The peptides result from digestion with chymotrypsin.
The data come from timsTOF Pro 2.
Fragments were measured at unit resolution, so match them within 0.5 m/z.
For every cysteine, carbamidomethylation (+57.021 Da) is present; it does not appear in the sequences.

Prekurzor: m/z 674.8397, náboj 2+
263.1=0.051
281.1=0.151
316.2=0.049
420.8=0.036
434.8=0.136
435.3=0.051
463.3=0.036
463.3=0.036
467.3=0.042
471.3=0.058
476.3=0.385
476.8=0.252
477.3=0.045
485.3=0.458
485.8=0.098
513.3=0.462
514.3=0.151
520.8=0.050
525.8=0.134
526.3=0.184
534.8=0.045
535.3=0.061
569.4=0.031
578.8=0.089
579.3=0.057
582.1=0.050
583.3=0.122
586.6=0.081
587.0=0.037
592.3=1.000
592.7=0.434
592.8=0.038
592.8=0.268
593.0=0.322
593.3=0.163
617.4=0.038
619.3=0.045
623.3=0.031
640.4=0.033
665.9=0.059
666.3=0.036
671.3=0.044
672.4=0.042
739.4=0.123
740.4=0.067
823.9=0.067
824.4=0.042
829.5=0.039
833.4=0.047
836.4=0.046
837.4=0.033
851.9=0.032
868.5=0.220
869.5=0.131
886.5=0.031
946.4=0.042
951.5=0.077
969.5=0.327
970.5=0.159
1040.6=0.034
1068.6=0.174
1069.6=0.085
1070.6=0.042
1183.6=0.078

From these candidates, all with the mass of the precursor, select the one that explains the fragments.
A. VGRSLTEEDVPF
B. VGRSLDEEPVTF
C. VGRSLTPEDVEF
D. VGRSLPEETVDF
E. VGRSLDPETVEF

Best fit: D
The b and y ion matches total 6 for A, 6 for B, 5 for C, 12 for D and 4 for E.

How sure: 99%
Peak annotations: 263.1 -> y2-H2O, 281.1 -> y2, 434.8 -> b8 2+, 463.3 -> y4-H2O, 485.3 -> a5 or b9 2+, 513.3 -> b5, 514.3 -> b5 iso1, 592.7 -> b11 2+, 593.3 -> b6-NH3, 665.9 -> precursor-H2O 2+, 739.4 -> b7 or y6, 836.4 -> y7, 868.5 -> b8, 869.5 -> b8 iso1, 951.5 -> b9-H2O, 969.5 -> b9, 970.5 -> b9 iso1, 1040.6 -> a10, 1068.6 -> b10, 1069.6 -> b10 iso1, 1183.6 -> b11